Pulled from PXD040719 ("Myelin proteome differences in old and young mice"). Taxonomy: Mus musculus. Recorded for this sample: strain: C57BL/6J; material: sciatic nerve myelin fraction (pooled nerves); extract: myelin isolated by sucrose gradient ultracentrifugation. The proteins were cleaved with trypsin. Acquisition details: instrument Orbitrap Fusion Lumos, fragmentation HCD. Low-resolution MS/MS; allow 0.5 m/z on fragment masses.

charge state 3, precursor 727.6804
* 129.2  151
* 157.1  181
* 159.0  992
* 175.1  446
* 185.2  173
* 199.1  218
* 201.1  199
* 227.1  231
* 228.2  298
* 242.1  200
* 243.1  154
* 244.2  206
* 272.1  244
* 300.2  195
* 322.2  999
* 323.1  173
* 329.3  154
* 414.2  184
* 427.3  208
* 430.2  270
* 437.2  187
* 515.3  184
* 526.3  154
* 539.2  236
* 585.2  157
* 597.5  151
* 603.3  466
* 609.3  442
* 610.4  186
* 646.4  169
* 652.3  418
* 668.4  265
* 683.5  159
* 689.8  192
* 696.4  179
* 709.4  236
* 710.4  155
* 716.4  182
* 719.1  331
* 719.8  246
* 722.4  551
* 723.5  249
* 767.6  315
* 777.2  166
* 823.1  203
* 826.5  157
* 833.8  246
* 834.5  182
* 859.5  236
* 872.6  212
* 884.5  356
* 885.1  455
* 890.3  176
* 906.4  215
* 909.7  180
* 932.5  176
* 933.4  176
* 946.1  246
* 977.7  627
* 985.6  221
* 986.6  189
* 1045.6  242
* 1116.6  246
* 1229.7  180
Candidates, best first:
1) (+43.01)-ALWTNDHALAWHLGDDFR (good, 90%)
Modifications: carbamylation on the N-terminus
Chemical formula: C99H137N29O28
Monoisotopic mass: 2180.0188 Da
Error: +0.3 ppm
Explained intensity: 49%
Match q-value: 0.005
Taxon: Mus musculus
Order taken from the database: A1-L2, H7-A8, G14-D15
Peak identities: 175.1 [y1], 322.2 [y2], 437.2 [y3], 609.3 [y5], 722.4 [y6], 859.5 [y7], 430.2 [y7^2], 1045.6 [y8], 1116.6 [y9], 1229.7 [y10], 719.1 [y12^2], 777.2 [y13^2], 833.8 [y14^2], 884.5 [y15^2], 977.7 [y16^2], 652.3 [y16^3], 228.2 [b2], 414.2 [b3], 515.3 [b4], 157.1 [y1-H2O], 159.0 [imm W], 610.4 [y5 13C], 723.5 [y6 13C]